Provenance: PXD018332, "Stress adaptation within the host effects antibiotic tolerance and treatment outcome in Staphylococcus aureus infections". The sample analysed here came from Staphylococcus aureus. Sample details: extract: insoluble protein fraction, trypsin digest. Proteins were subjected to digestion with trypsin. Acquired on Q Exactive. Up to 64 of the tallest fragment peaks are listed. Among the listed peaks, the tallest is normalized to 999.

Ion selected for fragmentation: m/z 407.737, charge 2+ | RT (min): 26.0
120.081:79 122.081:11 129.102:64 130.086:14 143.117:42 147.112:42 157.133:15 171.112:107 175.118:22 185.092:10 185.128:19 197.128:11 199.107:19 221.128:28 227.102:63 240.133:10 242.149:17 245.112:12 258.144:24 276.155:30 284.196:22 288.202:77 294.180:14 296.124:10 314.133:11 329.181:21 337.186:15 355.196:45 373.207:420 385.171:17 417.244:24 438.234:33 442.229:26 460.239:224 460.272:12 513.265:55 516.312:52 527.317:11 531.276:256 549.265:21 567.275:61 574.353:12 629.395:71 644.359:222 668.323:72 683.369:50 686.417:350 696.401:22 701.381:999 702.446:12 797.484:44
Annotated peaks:
  147.11 y1
  276.16 y2
  373.21 y3
  460.24 y4
  531.28 y5
  644.36 y6
  701.38 y7
  171.11 b2
  284.20 b3
  129.10 y1-H2O
  130.09 y1-NH3
  258.14 y2-H2O
  355.20 y3-H2O
  442.23 y4-H2O
  513.27 y5-H2O
  683.37 y7-H2O
  143.12 a2
  157.13 LA-CO internal
  185.09 SP internal
  185.13 LA internal
  199.11 PE-CO internal
  227.10 PE internal
  242.15 GLA internal
  296.12 SPE-H2O internal
  314.13 SPE internal
  329.18 GLAS internal
  385.17 ASPE internal
Likeliest peptide: IGLASPEK (prob. 99%)
Modified residues: none
Backbone bonds with an ion: 7 of 7
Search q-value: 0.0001
Neutral mass: 813.459 Da
Likely interfering peptide: KGLVEIR (2+, m/z 407.76): y1 175.12, y2 288.20, y3 417.24, y4 516.31, b5 527.32, y5 629.40, y6 686.42